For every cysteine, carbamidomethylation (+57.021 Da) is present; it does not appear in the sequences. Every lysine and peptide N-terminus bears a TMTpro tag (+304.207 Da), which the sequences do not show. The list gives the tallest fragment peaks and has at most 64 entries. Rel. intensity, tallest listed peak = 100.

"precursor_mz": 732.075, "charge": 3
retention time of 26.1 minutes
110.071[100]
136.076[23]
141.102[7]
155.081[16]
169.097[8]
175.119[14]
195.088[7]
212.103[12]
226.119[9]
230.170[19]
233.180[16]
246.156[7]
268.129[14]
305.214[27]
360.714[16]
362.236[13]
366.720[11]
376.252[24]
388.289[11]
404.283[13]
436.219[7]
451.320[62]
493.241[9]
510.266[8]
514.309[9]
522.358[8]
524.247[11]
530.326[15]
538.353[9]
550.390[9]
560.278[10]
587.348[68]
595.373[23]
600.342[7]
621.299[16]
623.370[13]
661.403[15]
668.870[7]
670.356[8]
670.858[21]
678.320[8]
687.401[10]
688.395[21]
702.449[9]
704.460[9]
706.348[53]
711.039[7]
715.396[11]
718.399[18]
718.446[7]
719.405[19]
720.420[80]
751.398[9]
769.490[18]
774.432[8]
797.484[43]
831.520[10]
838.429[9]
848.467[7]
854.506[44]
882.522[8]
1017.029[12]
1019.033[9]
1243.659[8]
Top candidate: GPAGPIGPP(+15.99)GPAGQPGDK, likely
Measured neutral mass: 2193.203 Da
Ion assignments: internal-PAG 226.119; internal-GPP(+15.99) 268.129; tag ion 305.214; y4++ 360.714; b1 362.236; internal-PP(+15.99)GPA 436.219; y1 451.320; internal-PP(+15.99)GPAG 493.241; internal-P(+15.99)GPAGQ 524.247; b3 530.326; b4 587.348; y3 623.370; y11++ 670.858; y4 720.420; a6 769.490; b6 797.484; b7 854.506; y10 1243.659

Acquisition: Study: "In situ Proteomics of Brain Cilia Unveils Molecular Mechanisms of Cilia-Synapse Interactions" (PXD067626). Sample species: Mus musculus. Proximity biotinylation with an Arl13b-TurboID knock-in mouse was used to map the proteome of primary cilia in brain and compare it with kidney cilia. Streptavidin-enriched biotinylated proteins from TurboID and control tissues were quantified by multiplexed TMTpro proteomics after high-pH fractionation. Enzyme used for proteolysis: trypsin. Fragment ions were generated by HCD.